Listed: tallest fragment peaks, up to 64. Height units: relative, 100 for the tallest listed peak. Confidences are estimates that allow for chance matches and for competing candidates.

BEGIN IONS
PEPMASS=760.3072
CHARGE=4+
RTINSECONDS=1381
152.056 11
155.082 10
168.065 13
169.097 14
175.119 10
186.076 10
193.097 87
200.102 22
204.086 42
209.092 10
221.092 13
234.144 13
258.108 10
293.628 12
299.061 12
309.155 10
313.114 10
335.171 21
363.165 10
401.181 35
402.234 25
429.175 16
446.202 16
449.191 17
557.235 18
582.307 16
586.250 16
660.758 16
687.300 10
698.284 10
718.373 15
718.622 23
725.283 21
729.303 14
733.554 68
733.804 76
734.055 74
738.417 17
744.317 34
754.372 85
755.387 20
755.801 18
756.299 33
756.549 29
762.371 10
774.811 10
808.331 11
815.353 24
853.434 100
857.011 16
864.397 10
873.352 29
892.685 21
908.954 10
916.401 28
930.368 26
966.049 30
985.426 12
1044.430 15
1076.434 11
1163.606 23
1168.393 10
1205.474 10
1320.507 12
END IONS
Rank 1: AAGYEQSEHNVC[+57.0215]QDIDEC[+57.0215]TSGTHNC[+57.0215]R - fairly confident
Calculated monoisotopic mass: 3037.1985 Da | Precursor error: +0.4 ppm | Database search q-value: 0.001 | Measured neutral mass: 3037.200 Da | Order taken from the database: E5-S20, N24-C25
Ion assignments: 744.317 [y6] | 966.049 [y24(3+)] | 200.102 [b3] | 335.171 [a4] | 892.685 [y22(3+)] | 755.801 [prec-H2O(4+)] | 449.191 [y3] | 586.250 [y4] | 293.628 [y4(2+)] | 363.165 [b4] | 687.300 [y5] | 175.119 [y1]

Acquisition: The protein sample was treated with trypsin for digestion. Peptides were fragmented with HCD.